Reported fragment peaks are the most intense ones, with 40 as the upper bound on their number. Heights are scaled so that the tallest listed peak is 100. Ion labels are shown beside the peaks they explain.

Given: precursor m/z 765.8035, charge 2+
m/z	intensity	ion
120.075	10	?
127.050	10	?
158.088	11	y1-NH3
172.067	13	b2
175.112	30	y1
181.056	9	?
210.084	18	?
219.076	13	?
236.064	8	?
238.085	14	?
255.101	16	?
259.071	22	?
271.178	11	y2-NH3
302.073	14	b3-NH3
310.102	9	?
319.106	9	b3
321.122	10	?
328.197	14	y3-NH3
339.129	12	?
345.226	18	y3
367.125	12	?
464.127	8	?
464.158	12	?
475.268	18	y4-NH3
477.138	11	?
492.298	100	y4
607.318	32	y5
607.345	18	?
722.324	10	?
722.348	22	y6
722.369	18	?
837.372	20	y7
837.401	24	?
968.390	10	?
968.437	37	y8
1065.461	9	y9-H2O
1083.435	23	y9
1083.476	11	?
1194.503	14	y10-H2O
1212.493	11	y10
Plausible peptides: {"GNM[Oxidation]EDMDDDFGLR": "very strong, 99%"}
Modified residues: oxidation on M3
Chemical formula: C60H91N17O26S2
Calculated monoisotopic mass: 1529.5763 Da
Mass error: +10.6 ppm
Cleavages seen: 10 of 12
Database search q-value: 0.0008
Residues whose order the peaks leave open: G1-N2, G11-L12

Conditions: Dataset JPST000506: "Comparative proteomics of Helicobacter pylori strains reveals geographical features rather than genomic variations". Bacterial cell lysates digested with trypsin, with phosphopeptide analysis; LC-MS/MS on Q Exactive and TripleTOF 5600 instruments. Sample conditions: organism: Helicobacter pylori. The sample was digested using trypsin.